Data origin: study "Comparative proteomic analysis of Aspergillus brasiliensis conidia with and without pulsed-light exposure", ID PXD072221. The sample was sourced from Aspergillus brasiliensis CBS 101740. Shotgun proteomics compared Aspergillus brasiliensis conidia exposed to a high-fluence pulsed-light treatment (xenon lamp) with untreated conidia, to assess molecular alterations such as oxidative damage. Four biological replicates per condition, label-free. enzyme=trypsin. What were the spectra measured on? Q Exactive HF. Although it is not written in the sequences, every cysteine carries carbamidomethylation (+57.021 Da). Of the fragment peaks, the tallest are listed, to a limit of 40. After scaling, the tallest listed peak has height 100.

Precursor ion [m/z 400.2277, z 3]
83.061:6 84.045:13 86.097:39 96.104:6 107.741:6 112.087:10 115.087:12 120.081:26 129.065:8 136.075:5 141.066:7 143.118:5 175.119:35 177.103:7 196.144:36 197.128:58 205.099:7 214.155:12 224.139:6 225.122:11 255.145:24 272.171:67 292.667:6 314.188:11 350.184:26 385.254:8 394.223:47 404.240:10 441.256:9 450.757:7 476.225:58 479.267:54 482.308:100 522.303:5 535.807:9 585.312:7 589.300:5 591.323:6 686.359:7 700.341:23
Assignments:
y1	175.12
y2	272.17
y3	385.25
y4	482.31
y7 2+	450.76
y8 2+	479.27
y9 2+	535.81
y2-NH3	255.15
b2-H2O	224.14
b2-NH3	225.12
b5-NH3	585.31
b5-H2O 2+	292.67
b6-NH3	700.34
b6-H2O 2+	350.18
a2	214.16
precursor-H2O 3+	394.22
internal-GF-CO	177.10
internal-GF	205.10
internal-GFRD	476.23
immonium Q-NH3	84.05
immonium L/I	86.10
immonium R-NH3	112.09
immonium F	120.08
Possible identities:
  QLGFRDPLPR | 99%
Chemical formula: C54H87N17O14
Monoisotopic mass: 1197.6618 Da
Error: -0.5 ppm
Bond coverage: 7 of 9
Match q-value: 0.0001
Protein: T6SS Phospholipase effector Tle1-like catalytic domain-containing protein (ASPBRDRAFT_167625, A0A1L9V2E8)
Protein positions: 153-162
Precursor neutral mass: 1197.661 Da